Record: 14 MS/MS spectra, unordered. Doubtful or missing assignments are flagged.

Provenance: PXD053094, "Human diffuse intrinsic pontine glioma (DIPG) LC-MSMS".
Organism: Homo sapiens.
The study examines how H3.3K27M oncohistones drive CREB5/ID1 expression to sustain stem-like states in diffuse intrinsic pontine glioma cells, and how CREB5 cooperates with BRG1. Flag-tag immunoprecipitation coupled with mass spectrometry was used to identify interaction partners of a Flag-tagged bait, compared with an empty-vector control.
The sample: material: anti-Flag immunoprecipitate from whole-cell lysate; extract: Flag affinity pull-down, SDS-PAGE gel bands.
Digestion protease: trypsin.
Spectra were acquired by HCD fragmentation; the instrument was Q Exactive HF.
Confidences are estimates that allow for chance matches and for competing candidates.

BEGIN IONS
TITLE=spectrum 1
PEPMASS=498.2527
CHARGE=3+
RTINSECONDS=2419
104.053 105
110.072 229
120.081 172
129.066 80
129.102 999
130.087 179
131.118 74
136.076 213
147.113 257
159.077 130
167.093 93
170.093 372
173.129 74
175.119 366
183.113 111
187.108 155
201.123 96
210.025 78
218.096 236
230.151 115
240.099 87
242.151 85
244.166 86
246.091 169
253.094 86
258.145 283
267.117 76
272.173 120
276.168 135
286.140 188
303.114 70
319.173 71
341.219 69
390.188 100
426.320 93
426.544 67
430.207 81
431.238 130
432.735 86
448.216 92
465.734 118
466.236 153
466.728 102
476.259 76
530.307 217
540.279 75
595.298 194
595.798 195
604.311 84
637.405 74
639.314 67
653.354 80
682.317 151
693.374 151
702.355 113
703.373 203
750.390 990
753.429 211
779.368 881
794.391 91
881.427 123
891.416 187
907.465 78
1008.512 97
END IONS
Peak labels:
175.119: y1
319.173: y3
448.216: y4
682.317: y6
779.368: y7
390.188: y7++
907.465: y8
1008.512: y9
540.279: y10++
604.311: y11++
286.140: b2
430.207: y4-H2O
595.298: y11-H2O++
595.798: y11-NH3++
258.145: a2
120.081: Imm-F
Peptide call: VE(cam)QATKPSFESGR, probability 0.40; else (cam)-VEQATKPSFESGR, probability 0.35
The fragments leave the site open.

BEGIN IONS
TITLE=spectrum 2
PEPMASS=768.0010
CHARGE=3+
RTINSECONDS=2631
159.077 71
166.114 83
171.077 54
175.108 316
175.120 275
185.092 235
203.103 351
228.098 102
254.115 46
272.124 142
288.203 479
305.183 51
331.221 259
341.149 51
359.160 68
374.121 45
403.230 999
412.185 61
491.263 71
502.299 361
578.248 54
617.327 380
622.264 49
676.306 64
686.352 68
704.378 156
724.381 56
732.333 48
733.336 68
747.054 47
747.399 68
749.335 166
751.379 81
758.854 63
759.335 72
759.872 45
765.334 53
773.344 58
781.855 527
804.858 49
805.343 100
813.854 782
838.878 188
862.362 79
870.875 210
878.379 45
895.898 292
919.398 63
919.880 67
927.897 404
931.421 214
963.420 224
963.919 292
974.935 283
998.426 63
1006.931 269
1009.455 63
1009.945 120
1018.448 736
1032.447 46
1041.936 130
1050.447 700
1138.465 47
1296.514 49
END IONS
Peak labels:
175.120: y1
331.221: y2
166.114: y2++
749.335: y5
578.248: y8++
765.334: y11++
813.854: y12++
870.875: y13++
927.897: y14++
963.420: y15++
1006.931: y16++
1050.447: y17++
203.103: b2
773.344: b8
1138.465: y8-NH3
781.855: y12-CH4SO++
804.858: y12-H2O++
805.343: y12-NH3++
838.878: y13-CH4SO++
862.362: y13-NH3++
895.898: y14-CH4SO++
931.421: y15-CH4SO++
974.935: y16-CH4SO++
998.426: y16-NH3++
1018.448: y17-CH4SO++
1041.936: y17-NH3++
185.092: b2-H2O
272.124: b3-H2O
359.160: b4-H2O
175.108: a2
159.077: SA internal
963.919: y15++ 13C
Peptide call: TTSSANNPNLM(ox)YQDEC(cam)D(me)RR, probability 0.45; else TTSSANNPNLM(ox)YQDE(me)C(cam)DRR, probability 0.40
The fragments leave the site open.

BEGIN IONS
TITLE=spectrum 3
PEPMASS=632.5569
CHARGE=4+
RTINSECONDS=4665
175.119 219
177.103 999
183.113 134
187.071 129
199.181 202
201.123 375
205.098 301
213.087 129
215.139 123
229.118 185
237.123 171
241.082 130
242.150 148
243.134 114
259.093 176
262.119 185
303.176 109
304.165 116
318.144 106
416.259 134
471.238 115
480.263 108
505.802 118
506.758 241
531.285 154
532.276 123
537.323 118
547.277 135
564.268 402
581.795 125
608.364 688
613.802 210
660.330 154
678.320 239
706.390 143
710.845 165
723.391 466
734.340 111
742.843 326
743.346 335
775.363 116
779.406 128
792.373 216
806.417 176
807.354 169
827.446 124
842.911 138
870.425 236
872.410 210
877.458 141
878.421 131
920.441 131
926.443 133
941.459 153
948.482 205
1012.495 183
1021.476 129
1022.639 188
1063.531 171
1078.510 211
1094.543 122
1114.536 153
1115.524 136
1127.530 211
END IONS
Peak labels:
537.323: y4
608.364: y5
723.391: y6
870.425: y7
941.459: y8
471.238: y8++
1012.495: y9
506.758: y9++
1127.530: y10
564.268: y10++
613.802: y11++
678.320: y12++
742.843: y13++
792.373: y14++
842.911: y15++
878.421: y16++
205.098: b2
262.119: b3
1063.531: y10-CH4SO
710.845: y13-CH4SO++
734.340: y13-NH3++
926.443: b9-H2O
177.103: a2
183.113: VT-H2O internal
187.071: DA internal
201.123: VT internal
229.118: VE internal
241.082: EE-H2O internal
259.093: EE internal
304.165: GFV internal
743.346: y13++ 13C
Peptide call: GFGFVTYATVEEVDAAM(ox)N(deam)ARPHK, probability 0.99
Calculated mass: 2526.1849 Da
Precursor error: +5.4 ppm

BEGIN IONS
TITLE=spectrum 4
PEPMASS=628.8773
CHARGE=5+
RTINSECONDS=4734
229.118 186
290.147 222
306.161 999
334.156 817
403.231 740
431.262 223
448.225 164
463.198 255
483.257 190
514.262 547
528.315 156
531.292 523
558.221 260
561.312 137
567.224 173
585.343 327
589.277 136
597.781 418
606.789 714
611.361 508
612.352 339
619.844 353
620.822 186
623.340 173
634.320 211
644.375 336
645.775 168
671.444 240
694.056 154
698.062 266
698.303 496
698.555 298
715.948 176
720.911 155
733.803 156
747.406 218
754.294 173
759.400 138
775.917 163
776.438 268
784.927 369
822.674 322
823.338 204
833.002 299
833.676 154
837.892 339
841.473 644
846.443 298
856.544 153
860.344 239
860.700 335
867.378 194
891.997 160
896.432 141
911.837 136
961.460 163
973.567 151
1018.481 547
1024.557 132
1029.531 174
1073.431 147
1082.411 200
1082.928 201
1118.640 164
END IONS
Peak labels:
290.147: y2
403.231: y3
531.292: y4
644.375: y5
759.400: y6
961.460: y8
1018.481: y9
837.892: y15++
822.674: y22+++
334.156: b2
463.198: b3
733.803: b12++
833.002: b22+++
514.262: y4-NH3
306.161: a2
Peptide call: FWEVISDEHGIDPTGTYHGDSDLQLDR with a calcium ion in place of two protons (+37.947 Da); the site is not settled, probability 0.40

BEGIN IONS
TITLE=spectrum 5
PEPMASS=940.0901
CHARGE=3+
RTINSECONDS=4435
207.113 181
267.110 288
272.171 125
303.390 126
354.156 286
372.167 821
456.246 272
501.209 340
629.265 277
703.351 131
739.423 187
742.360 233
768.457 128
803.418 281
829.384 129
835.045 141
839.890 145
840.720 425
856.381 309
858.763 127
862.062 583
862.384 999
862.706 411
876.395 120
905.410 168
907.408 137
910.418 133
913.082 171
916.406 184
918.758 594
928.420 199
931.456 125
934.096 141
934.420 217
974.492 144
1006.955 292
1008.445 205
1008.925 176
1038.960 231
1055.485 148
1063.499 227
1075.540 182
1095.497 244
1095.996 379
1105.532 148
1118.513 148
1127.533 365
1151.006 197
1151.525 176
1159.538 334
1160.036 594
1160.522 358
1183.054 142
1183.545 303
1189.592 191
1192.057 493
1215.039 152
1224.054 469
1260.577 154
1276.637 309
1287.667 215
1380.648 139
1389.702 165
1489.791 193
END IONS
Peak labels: no ion series assigned
Peptide call: none found

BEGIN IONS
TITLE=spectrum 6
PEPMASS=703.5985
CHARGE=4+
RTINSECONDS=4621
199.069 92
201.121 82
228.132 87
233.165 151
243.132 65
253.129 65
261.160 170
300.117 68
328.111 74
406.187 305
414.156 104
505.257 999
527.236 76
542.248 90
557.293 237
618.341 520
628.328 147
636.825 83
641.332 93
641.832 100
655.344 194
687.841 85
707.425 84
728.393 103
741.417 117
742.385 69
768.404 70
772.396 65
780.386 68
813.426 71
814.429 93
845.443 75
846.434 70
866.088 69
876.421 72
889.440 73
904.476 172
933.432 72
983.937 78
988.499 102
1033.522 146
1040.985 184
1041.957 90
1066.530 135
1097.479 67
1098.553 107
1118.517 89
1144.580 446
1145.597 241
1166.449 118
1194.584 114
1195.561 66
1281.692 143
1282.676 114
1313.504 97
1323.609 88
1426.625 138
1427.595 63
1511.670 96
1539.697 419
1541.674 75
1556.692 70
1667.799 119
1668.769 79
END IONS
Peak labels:
406.187: y3
505.257: y4
253.129: y4++
618.341: y5
1144.580: y10
1166.449: b9
1313.504: b10
1426.625: b11
1539.697: b12
1667.799: b13
983.937: b16++
1040.985: b17++
628.328: y11-NH3++
741.417: y13-NH3++
199.069: b2-H2O
328.111: b3-H2O
1194.584: b20-H2O++
233.165: FL-CO internal
261.160: FL internal
Peptide call: DTEQYEREDFLIKPSDNLIVC(pam)GR, probability 0.40

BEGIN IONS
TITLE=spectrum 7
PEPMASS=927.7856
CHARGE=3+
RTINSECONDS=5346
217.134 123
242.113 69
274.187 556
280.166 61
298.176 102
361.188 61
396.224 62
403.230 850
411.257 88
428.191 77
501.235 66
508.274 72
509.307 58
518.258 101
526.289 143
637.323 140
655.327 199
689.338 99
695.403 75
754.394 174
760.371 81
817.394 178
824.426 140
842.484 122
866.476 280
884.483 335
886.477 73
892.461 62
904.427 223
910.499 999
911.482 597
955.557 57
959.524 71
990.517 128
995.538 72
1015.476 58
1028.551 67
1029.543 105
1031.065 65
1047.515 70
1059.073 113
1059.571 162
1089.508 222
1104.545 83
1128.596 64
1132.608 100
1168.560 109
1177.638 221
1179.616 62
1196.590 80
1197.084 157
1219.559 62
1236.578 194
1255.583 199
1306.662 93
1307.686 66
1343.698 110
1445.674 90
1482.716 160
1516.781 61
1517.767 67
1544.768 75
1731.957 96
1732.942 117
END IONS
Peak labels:
689.338: y6
760.371: y7
817.394: y8
904.427: y9
1089.508: y11
1236.578: y12
1482.716: y14
1104.545: y20++
1168.560: y21++
1197.084: y22++
242.113: b3
990.517: b9
1219.559: y12-NH3
428.191: b5-H2O
Peptide call: SGPFGQIFRPDN(-nh3)FVFGQSGAGNNWAK, probability 0.35

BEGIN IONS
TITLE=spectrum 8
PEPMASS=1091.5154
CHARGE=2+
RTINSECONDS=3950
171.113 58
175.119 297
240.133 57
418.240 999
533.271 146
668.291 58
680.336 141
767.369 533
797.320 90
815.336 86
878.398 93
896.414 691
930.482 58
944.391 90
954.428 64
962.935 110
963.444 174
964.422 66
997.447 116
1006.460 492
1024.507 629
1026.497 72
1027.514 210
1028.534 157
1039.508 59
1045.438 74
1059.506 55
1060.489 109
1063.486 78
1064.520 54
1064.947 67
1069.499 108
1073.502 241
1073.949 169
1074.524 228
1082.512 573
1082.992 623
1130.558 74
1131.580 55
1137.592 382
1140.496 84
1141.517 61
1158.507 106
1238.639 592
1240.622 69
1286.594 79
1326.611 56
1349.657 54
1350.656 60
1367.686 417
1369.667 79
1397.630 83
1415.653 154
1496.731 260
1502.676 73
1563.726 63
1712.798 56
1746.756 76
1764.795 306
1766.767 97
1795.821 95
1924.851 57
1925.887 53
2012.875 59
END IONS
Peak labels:
175.119: y1
418.240: y4
533.271: y5
680.336: y6
767.369: y7
896.414: y8
1024.507: y9
1137.592: y10
1238.639: y11
1367.686: y12
1496.731: y13
1795.821: y16
1924.851: y17
962.935: y17++
1006.460: y18++
171.113: b2
815.336: b8
944.391: b9
1045.438: b10
1158.507: b11
1286.594: b12
1415.653: b13
1502.676: b14
1764.795: b16
878.398: y8-H2O
1349.657: y12-H2O
1350.656: y12-NH3
954.428: y17-NH3++
997.447: y18-H2O++
240.133: b3-H2O
668.291: b7-H2O
797.320: b8-H2O
1140.496: b11-H2O
1397.630: b13-H2O
1746.756: b16-H2O
1082.512: precursor-H2O++
1082.992: precursor-NH3++
963.444: y17++ 13C
Peptide call: GLSED(-h2o)TTEETLKESFDGSVR, probability 0.30; else GLSEDTT(-h2o)EETLKESFDGSVR, probability 0.25; else GLSEDT(-h2o)TEETLKESFDGSVR, probability 0.25; else GLSE(-h2o)DTTEETLKESFDGSVR, probability 0.05
The fragments leave the site open.

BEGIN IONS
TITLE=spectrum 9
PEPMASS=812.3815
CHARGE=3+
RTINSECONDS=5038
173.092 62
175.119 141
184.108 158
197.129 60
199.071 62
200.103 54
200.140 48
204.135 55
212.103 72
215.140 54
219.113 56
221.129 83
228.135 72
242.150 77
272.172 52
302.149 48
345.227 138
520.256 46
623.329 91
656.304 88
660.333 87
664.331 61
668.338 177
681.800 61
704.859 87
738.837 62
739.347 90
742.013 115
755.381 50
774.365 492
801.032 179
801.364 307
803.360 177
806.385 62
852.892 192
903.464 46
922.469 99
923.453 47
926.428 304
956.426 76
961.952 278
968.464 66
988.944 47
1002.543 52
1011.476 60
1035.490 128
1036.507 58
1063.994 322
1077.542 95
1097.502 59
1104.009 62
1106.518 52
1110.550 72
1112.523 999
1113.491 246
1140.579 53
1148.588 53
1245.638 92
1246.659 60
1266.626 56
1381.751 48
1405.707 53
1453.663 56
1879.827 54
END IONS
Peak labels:
175.119: y1
345.227: y3
660.333: y6
738.837: y12++
803.360: y13++
852.892: y14++
926.428: y15++
961.952: y16++
1035.490: y17++
1063.994: y18++
1112.523: y19++
742.013: y19+++
774.365: y20+++
212.103: b2
1106.518: b10
1011.476: y9-NH3
656.304: y11-H2O++
1104.009: y19-NH3++
184.108: a2
806.385: precursor-H2O+++
219.113: FA internal
302.149: PGF internal
520.256: PGFAF internal
Peptide call: NPPGFAFVEFE(cam)DPRDAEDAVR, probability 0.40; else NPPGFAFVEFED(cam)PRDAEDAVR, probability 0.25; else NPPGFAFVEFEDPRD(cam)AEDAVR, probability 0.05
The fragments leave the site open.

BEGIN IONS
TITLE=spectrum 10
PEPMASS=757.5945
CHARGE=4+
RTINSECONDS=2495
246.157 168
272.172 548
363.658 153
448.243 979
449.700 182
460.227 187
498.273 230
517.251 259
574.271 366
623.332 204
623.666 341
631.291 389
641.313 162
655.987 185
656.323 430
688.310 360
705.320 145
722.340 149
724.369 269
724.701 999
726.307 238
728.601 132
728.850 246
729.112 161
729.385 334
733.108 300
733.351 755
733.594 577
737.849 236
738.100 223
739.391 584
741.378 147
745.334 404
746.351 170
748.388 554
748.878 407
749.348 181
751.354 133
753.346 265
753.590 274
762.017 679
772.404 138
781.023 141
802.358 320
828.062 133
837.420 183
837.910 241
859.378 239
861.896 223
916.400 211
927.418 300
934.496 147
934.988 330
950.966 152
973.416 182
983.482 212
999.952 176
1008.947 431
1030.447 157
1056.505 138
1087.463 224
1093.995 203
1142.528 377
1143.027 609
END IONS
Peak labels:
460.227: y6
517.251: y7
574.271: y8
631.291: y9
688.310: y10
745.334: y11
802.358: y12
859.378: y13
916.400: y14
973.416: y15
1030.447: y16
1087.463: y17
861.896: y23++
1008.947: y25++
1093.995: y27++
1142.528: y28++
762.017: y28+++
828.062: y30+++
449.700: b8++
999.952: y25-H2O++
448.243: b4-H3PO4
726.307: b6-H2O
363.658: b6-H2O++
751.354: b13-NH3++
733.108: precursor-H3PO4++++
753.346: precursor-NH3++++
1143.027: y28++ 13C
Peptide call: RAHT(ph)PTPGIYMGRPTHSGGGGGGGGGGGGGGGGR, probability 0.30

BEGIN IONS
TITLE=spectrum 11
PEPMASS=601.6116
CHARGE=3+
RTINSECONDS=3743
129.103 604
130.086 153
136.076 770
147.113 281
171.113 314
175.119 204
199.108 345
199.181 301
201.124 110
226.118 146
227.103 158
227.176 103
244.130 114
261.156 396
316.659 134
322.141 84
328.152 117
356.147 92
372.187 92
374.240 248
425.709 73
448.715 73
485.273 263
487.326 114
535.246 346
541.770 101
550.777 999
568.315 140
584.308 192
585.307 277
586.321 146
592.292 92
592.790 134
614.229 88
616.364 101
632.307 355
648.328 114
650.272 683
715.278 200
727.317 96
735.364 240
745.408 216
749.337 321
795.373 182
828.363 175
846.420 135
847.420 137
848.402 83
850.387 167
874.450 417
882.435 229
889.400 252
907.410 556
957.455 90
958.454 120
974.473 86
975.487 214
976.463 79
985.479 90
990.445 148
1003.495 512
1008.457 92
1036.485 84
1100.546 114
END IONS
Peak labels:
175.119: y1
535.246: y3
650.272: y4
749.337: y5
850.387: y6
907.410: y7
1008.457: y8
372.187: b4
485.273: b5
632.307: b6
316.659: b6++
795.373: b7
448.715: b8++
889.400: y7-H2O
990.445: y8-H2O
1036.485: b10-H2O
322.141: YTG internal
136.076: Imm-Y
Peptide call: KGADIM(ox)YTGTVDC(pam)WR, probability 0.75

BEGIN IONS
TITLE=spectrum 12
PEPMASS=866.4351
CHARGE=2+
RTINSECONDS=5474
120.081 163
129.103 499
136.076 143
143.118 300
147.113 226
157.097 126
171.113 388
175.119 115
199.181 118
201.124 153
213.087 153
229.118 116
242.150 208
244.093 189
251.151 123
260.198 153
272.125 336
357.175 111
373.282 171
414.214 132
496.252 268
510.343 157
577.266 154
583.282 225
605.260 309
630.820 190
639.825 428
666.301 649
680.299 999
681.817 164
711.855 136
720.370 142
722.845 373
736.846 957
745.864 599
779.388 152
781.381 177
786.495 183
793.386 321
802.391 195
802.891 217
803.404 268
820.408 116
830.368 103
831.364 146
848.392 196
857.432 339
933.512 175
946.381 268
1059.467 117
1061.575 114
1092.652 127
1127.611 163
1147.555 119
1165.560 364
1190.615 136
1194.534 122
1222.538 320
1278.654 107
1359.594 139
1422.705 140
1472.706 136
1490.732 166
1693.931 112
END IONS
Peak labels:
147.113: y1
260.198: y2
373.282: y3
510.343: y4
786.495: y6
1165.560: y9
583.282: y9++
1278.654: y10
639.825: y10++
1490.732: y12
745.864: y12++
781.381: y13++
171.113: b2
242.150: b3
831.364: b8
946.381: b9
1059.467: b10
1222.538: b11
1359.594: b12
680.299: b12++
736.846: b13++
793.386: b14++
129.103: y1-H2O
1147.555: y9-H2O
630.820: y10-H2O++
1472.706: y12-H2O
143.118: a2
1194.534: a11
857.432: precursor-H2O++
201.124: DL-CO internal
213.087: PD internal
229.118: DL internal
251.151: HL internal
414.214: LYH internal
136.076: Imm-Y
Peptide call: GLAPDLPEDLYHLIK with a calcium ion in place of two protons (+37.947 Da); the site is not settled, probability 0.90

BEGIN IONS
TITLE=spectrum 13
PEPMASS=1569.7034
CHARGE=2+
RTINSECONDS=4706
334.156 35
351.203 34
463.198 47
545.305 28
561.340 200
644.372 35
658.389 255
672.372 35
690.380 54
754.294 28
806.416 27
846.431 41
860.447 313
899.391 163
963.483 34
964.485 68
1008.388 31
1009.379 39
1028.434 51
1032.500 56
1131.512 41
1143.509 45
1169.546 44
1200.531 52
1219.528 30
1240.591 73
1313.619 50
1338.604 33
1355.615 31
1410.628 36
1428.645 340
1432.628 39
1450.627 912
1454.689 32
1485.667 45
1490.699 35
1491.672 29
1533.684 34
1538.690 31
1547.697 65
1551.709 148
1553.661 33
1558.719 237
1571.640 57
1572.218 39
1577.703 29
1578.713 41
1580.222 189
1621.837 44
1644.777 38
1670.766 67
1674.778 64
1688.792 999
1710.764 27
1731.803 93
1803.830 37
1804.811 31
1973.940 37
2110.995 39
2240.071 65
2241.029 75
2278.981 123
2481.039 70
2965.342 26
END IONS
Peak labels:
545.305: y4
658.389: y5
860.447: y7
1032.500: y9
1169.546: y10
1490.699: y13
1688.792: y15
1803.830: y16
1973.940: y18
2110.995: y19
1338.604: y24++
334.156: b2
463.198: b3
899.391: b7
1028.434: b8
1450.627: b12
1547.697: b13
2278.981: b20
2481.039: b22
1670.766: y15-H2O
1432.628: b12-H2O
Peptide call: FWEVISDEHGIDPTGTYHGDSDLQLER and a sodium ion in place of a proton (+21.982 Da), position not fixed by the fragments, probability 0.90

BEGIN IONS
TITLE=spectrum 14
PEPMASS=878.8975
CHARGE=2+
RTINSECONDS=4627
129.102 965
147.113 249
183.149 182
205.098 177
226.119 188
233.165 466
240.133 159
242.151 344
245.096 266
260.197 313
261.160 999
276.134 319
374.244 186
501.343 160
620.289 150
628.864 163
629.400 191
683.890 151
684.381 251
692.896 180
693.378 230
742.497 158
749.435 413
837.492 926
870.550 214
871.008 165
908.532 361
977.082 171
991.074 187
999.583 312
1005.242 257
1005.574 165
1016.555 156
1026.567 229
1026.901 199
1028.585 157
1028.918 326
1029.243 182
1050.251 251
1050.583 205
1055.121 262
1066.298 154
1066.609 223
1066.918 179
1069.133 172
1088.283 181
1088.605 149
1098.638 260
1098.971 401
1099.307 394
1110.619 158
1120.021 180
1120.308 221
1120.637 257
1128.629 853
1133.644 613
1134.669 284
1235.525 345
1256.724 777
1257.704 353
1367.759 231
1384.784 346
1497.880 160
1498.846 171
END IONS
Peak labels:
147.113: y1
620.289: y5
1235.525: y10
205.098: b2
276.134: b3
129.102: y1-H2O
Peptide call: GFAFVTFDDHD(cam)SVDK, probability 0.15; else GFAFVTFDDHDSVD(cam)K, probability 0.15
The fragments leave the site open.